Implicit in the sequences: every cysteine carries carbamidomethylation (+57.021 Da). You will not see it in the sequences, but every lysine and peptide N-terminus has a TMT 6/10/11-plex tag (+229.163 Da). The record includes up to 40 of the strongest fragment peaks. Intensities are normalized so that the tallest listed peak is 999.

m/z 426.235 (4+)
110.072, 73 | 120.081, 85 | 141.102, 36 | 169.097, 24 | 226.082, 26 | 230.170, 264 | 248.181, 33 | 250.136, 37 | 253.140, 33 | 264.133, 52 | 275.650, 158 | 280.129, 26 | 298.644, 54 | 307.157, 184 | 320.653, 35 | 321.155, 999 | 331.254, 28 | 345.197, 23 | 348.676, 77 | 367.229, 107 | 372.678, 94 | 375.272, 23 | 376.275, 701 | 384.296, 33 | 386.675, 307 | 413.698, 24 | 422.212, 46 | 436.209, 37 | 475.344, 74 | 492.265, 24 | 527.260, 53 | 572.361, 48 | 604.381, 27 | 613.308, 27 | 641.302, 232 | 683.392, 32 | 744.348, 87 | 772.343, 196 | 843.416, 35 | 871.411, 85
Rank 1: HCNMVLENVK [0.99]
Modified residues: only the fixed ones; Formula: C67[13C]8H126N18[15N]2O20S2; Bond coverage: 7 of 9; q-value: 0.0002; Taxon: Homo sapiens; Observed mass: 1700.911 Da; Order taken from the database: L6-N8
Interpreted peaks: 376.275 is y1, 475.344 is y2, 367.229 is b1, 527.260 is b2, 264.133 is b2(2+), 641.302 is b3, 321.155 is b3(2+), 772.343 is b4, 386.675 is b4(2+), 871.411 is b5, 436.209 is b5(2+), 572.361 is y3-NH3, 613.308 is a3, 744.348 is a4, 843.416 is a5, 110.072 is imm. H, 230.170 is cleaved tag

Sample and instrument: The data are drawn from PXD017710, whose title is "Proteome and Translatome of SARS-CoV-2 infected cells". Organism(s): Homo sapiens. Proteolytic enzyme: trypsin. Note that the data were acquired on Q Exactive HF with HCD fragmentation.